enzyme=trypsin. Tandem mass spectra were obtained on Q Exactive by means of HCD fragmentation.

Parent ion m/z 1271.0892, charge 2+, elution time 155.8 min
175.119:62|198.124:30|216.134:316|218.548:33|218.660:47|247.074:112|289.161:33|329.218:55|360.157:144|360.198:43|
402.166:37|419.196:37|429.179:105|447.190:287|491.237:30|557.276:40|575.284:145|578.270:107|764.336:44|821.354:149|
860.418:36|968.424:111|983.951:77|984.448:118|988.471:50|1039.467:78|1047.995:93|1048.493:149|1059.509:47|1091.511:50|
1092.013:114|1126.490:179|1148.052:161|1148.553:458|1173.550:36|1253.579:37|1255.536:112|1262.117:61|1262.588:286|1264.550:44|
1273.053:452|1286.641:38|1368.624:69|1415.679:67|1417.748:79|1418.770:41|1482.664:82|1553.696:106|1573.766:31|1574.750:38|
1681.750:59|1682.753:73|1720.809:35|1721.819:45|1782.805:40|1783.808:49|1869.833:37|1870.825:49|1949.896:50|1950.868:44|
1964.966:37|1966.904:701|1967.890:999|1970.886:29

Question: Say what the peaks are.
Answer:
y19: 1966.904
internal SK: 216.134
b4: 447.190
y11: 1126.490
y22++: 1148.052
y20++ iso1: 1048.493
y8: 821.354
b5: 575.284
b3: 360.157
y19++ iso1: 984.448
y12: 1255.536
b2: 247.074
y9: 968.424
y5: 578.270
y15: 1553.696
b4-H2O: 429.179
y20++: 1047.995
y14: 1482.664
y10: 1039.467
y19++: 983.951
y16 iso1: 1682.753
y13: 1368.624
b13: 1415.679
y1: 175.119
y16: 1681.750
internal LSK: 329.218
b9: 988.471
y17 iso1: 1783.808
y18 iso1: 1870.825
b10: 1059.509
b16 iso1: 1721.819
y7: 764.336
y3: 360.198
y17: 1782.805
b5-H2O: 557.276
b12: 1286.641
a4: 419.196
y18: 1869.833
b8: 860.418
b11: 1173.550
b16: 1720.809
y2: 289.161
b15: 1573.766
internal SK-H2O: 198.124
y4: 491.237

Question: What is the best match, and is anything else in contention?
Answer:
- MDLSKPSTQANLESAFGGESMANR [firm, 99%]

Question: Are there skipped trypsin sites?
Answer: No.

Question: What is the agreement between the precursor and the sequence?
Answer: The calculated value is m/z 1271.0890, and the resulting error is +0.1 ppm.

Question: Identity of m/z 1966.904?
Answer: The peak at m/z 1966.904 comes from y19, that is, the last 19 residues (PSTQANLESAFGGESMANR), charge 1+.